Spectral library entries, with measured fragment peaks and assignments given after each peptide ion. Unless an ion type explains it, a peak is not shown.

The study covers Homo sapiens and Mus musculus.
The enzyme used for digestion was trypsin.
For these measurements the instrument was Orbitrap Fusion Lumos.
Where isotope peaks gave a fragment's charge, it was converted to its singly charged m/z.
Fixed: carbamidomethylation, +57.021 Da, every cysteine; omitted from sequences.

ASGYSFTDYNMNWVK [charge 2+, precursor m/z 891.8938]
147.113	476	y1
159.078	178	b2
159.092	708	immonium W
198.088	999	b3-H2O
207.113	626	internal SF-CO
233.095	213	internal YS-H2O
235.108	304	internal SF
246.089	290	internal NM
246.183	242	y2
249.122	289	internal FT
251.102	443	internal YS
290.115	445	internal SGY-H2O
301.130	258	internal NW
308.125	286	internal SGY
380.148	236	internal TDY
432.263	329	y3
546.214	327	internal NMNW
546.304	678	y4
677.351	302	y5
791.390	513	y6
954.443	347	y7
1069.472	598	y8
1170.521	841	y9
1317.586	519	y10
1404.621	814	y11
Estimated probability: 99%

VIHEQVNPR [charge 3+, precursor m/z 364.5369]
110.071	561	immonium H
158.092	142	y1-NH3
175.119	888	y1
185.165	111	a2
213.159	84	b2
223.156	147	internal IH-CO
239.115	122	internal HE-CO
249.099	82	internal HE-H2O
251.151	402	internal IH
255.146	325	y2-NH3
267.109	300	internal HE
272.173	999	y2
350.221	254	b3
369.190	187	y3-NH3
377.158	94	internal HEQ-H2O
380.194	95	internal IHE
386.216	389	y3
395.170	128	internal HEQ
479.262	260	b4
485.284	154	y4
508.255	64	internal IHEQ
607.322	237	b5
613.343	290	y5
725.363	66	y6-NH3
742.386	637	y6
862.418	129	y7-NH3
879.446	221	y7
Estimated probability: 99%

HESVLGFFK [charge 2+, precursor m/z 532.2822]
110.071	812	immonium H
120.081	870	immonium F
129.102	665	y1-H2O
130.086	432	y1-NH3
147.113	776	y1
239.114	364	a2
249.098	237	b2-H2O
267.109	577	b2
294.182	546	y2
318.180	97	internal LGF
354.142	195	b3
425.213	105	a4
435.200	100	b4-H2O
441.253	123	y3
453.209	156	b4
498.272	331	y4
566.295	781	b5
605.307	109	b6-H2O
611.357	238	y5
623.315	463	b6
742.386	225	a7
752.377	166	b7-H2O
770.381	204	b7
797.456	539	y7
926.497	311	y8
1063.558	999	prec
Estimated probability: 99%